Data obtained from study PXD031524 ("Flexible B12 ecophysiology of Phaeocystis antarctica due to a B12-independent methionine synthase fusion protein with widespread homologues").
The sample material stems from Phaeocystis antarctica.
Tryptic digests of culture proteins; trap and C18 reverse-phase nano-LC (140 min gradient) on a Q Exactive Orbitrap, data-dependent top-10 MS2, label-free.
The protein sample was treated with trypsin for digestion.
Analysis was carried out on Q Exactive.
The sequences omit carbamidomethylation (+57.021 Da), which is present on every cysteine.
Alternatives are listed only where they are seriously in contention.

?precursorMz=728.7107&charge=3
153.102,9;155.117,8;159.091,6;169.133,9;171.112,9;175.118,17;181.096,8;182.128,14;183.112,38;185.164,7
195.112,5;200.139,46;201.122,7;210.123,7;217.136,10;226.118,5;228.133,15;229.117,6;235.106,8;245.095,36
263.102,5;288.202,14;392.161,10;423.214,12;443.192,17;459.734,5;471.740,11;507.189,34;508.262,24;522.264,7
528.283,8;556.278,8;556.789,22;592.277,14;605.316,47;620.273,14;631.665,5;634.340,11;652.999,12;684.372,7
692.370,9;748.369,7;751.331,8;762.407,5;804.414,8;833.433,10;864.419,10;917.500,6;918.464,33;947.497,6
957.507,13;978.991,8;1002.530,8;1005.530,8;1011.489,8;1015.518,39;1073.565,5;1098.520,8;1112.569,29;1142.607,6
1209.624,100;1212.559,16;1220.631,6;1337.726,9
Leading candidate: QVPM[+15.9949]FDIKPPPPEQFELR [confident]
PTMs: oxidation on M4
Formula: C101H154N24O28S
Error: +0.8 ppm
Backbone bonds with an ion: 9 of 17
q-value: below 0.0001
Observed mass: 2183.110 Da
Stretches of unproven order: Q1-V2, P3-I7, P12-E13, Q14-E16
Peak assignments:
  1209.624 y10
  605.316 y10++
  200.139 a2
  1015.518 y8
  245.095 PM[+15.9949] internal
  507.189 PM[+15.9949]FD internal
  918.464 y7
  1112.569 y9
  508.262 y8++
  556.789 y9++
  175.118 y1
  228.133 b2
  620.273 PM[+15.9949]FDI internal
  288.202 y2
  652.999 y16+++
  392.161 PM[+15.9949]F internal
  692.370 y5
  1337.726 y11
  978.991 y16++
  235.106 FD-CO internal
  748.369 PM[+15.9949]FDIK internal
  210.123 b2-H2O
  201.122 DI-CO internal
  229.117 DI internal
  263.102 FD internal
  195.112 PP internal
  459.734 y7++